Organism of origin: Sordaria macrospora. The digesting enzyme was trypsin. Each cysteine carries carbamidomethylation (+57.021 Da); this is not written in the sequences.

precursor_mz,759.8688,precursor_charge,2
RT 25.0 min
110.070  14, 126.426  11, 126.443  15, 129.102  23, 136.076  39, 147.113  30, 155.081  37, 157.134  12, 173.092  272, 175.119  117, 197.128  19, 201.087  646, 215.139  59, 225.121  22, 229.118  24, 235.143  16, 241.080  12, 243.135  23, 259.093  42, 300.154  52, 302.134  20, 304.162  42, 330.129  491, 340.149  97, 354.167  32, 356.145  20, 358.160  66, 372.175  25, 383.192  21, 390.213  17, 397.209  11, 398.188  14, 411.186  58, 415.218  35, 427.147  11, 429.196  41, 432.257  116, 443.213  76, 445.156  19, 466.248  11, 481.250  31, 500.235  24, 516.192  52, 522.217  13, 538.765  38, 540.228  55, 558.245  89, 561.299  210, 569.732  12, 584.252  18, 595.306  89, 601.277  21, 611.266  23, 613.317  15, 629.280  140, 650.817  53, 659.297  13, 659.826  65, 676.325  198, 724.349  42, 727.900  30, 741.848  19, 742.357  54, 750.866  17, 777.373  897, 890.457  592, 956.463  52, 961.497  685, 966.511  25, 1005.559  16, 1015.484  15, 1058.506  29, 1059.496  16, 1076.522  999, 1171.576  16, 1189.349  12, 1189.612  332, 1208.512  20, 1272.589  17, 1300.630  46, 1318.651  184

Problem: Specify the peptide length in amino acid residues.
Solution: 13 residues long.

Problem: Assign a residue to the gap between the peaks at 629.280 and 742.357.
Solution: The interval measures 113.077 and matches leucine or isoleucine (L/I), residue mass 113.084.

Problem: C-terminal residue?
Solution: R, that is, arginine.

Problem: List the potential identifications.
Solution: AEELDAITDEKER, confident

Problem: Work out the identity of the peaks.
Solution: {"a2": 173.092, "y1": 175.119, "IT-H2O internal": 197.128, "b2": 201.087, "IT internal": 215.139, "EL-H2O internal": 225.121, "LD internal": 229.118, "EE-H2O internal": 241.080, "EL internal": 243.135, "EE internal": 259.093, "LDA internal": 300.154, "a3": 302.134, "y2": 304.162, "b3": 330.129, "ELD-H2O internal": 340.149, "EEL-H2O internal": 354.167, "ELD internal": 358.160, "EEL internal": 372.175, "a4": 415.218, "ELDA internal": 429.196, "y3": 432.257, "b4": 443.213, "y8^2+": 481.250, "y9^2+": 538.765, "b5-H2O": 540.228, "b5": 558.245, "y4": 561.299, "y10^2+": 595.306, "b6-H2O": 611.266, "b6": 629.280, "y11-H2O^2+": 650.817, "y5-NH3": 659.297, "y11^2+": 659.826, "y5": 676.325, "y12^2+": 724.349, "b7": 742.357, "prec-H2O^2+": 750.866, "y6": 777.373, "y7": 890.457, "y8": 961.497, "y9-H2O": 1058.506, "y9-NH3": 1059.496, "y9": 1076.522, "y10": 1189.612, "y11-H2O": 1300.630, "y11": 1318.651}